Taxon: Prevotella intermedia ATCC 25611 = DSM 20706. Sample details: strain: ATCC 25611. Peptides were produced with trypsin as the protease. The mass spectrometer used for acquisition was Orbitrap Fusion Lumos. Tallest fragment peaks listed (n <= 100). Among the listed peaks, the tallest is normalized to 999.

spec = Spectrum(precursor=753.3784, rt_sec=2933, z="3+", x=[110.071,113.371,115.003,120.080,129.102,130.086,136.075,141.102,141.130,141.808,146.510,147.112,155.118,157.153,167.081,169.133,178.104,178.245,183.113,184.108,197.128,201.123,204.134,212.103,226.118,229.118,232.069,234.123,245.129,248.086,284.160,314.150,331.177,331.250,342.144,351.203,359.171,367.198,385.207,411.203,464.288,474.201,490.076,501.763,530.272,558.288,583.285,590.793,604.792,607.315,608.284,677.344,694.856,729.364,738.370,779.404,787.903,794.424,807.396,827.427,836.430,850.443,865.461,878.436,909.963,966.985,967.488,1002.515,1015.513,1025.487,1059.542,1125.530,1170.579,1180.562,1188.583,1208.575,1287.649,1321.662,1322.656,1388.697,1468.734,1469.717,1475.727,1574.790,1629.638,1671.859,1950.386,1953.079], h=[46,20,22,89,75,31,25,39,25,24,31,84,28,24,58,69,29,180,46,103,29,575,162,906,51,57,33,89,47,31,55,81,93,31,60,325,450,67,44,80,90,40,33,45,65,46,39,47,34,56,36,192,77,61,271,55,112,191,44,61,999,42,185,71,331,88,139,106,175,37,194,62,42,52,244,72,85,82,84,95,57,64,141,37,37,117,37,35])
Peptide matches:
* DIPNFPVSTVEGHAGC(+57.02)LIFGK, probability 0.99
Molecular formula: C102H156N26O30S
Calculated mass: 2257.1201 Da
Precursor error: -3.0 ppm
Bond coverage: 17 of 20
Residues the ladder does not order: D1-I2, G15-L17
Annotation: [(147.112, "y1"), (204.134, "y2"), (351.203, "y3"), (464.288, "y4"), (794.424, "y7"), (865.461, "y8"), (1002.515, "y9"), (501.763, "y9++"), (1059.542, "y10"), (530.272, "y10++"), (1188.583, "y11"), (1287.649, "y12"), (1388.697, "y13"), (694.856, "y13++"), (1475.727, "y14"), (738.370, "y14++"), (1574.790, "y15"), (787.903, "y15++"), (1671.859, "y16"), (836.430, "y16++"), (909.963, "y17++"), (966.985, "y18++"), (1015.513, "y19++"), (677.344, "y19+++"), (229.118, "b2"), (129.102, "y1-H2O"), (130.086, "y1-NH3"), (1170.579, "y11-H2O"), (729.364, "y14-H2O++"), (827.427, "y16-H2O++"), (201.123, "a2"), (169.133, "internal-PV-CO"), (184.108, "internal-PN-CO"), (197.128, "internal-PV"), (212.103, "internal-PN"), (245.129, "internal-FP"), (284.160, "internal-PVS"), (359.171, "internal-PNF"), (385.207, "internal-PVST"), (110.071, "immonium H"), (120.080, "immonium F"), (967.488, "y18++ isotope")]